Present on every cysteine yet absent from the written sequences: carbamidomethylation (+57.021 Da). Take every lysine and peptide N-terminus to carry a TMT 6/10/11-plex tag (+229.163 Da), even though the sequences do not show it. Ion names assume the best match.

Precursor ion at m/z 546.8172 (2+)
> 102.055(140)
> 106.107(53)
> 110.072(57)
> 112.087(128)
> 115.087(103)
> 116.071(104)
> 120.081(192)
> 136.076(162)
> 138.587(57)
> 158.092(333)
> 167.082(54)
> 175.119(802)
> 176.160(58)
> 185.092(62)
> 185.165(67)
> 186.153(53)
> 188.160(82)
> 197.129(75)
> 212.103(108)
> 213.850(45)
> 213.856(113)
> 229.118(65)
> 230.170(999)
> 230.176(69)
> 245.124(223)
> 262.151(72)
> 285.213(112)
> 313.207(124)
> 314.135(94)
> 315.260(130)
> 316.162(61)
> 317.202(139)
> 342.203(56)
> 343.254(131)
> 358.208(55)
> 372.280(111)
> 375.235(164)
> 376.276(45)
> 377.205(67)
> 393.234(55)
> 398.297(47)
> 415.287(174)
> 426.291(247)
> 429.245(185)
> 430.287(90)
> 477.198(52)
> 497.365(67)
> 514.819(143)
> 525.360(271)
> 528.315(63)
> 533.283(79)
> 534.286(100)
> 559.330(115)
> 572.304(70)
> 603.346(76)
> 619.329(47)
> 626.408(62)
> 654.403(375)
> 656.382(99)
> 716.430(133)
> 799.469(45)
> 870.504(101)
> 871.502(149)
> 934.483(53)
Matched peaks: {"y1": 175.119, "y2": 262.151, "y3": 375.235, "y5": 603.346, "y6": 716.430, "b1": 377.205, "y1-17": 158.092, "y2-17": 245.124, "y3-17": 358.208, "b2-64": 426.291, "b3-64": 525.360, "b4-64": 654.403, "precursor-64^2+": 514.819, "int(LVE)": 342.203, "immonium E": 102.055, "immonium R-17": 112.087, "tag ion": 230.170}
ID: M(+15.99)LVELSR
Match confidence: 98%
Mods: oxidation on M1
Calculated mass: 1091.6212 Da
Precursor error: -1.2 ppm
Explained intensity: 51%
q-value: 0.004
Source protein: T-complex protein 1 subunit delta (CCT4, Q9VK69)
Species: Drosophila melanogaster
Observed mass: 1091.620 Da
Residues the ladder does not order: V3-E4

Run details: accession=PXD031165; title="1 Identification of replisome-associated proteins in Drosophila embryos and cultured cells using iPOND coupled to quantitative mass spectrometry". Taxon: Drosophila melanogaster. Experimental condition: material: whole embryos; time: 3-5 h after egg laying (post-MZT); extract: iPOND streptavidin pull-down of EdU-labelled nascent chromatin; multiplexed conditions: EdU pulse and thymidine chase replicates. Protease: trypsin. Ions fragmented via HCD.